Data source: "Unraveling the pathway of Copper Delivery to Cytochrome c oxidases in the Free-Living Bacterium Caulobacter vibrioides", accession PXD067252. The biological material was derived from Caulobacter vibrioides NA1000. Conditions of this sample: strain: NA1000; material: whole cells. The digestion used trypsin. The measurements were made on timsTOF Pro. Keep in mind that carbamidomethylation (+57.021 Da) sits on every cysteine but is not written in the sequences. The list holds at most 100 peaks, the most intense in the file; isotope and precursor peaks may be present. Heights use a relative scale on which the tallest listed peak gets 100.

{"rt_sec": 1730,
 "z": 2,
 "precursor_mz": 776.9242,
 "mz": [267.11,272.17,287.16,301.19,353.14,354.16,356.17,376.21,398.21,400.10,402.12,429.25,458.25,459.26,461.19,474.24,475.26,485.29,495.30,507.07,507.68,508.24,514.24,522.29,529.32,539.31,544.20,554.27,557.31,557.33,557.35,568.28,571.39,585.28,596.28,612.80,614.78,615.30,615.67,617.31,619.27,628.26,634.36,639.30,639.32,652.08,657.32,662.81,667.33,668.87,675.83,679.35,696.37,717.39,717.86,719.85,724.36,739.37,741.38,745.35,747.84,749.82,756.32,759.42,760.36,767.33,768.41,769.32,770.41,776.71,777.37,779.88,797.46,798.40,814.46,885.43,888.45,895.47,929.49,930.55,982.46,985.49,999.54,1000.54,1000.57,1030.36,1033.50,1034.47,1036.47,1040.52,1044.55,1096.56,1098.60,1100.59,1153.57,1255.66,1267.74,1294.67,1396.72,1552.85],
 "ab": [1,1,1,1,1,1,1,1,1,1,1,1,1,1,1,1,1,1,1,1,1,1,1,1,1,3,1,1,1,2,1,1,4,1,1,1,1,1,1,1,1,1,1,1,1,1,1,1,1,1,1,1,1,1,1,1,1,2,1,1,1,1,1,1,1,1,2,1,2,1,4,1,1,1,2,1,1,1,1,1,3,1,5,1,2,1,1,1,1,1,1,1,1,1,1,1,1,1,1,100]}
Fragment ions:
- 571.39: y5
- 814.46: y7 +QD
- 929.49: y8 +D
- 634.36: y11^2+ +PIQ
- 1396.72: y12 +E
- 739.37: b6
- 982.46: b8 +QD
- 797.46: y7-NH3
- 1040.52: y9-NH3
- 768.41: precursor-NH3^2+
- 1552.85: precursor
Sequences that fit:
- REPIQDQDIIVAR, probability 0.30
- REPLQDQDIIVAR, probability 0.30
- something else, probability 0.40
The I/L forms fit the peaks equally well.
Measured neutral mass: 1551.834 Da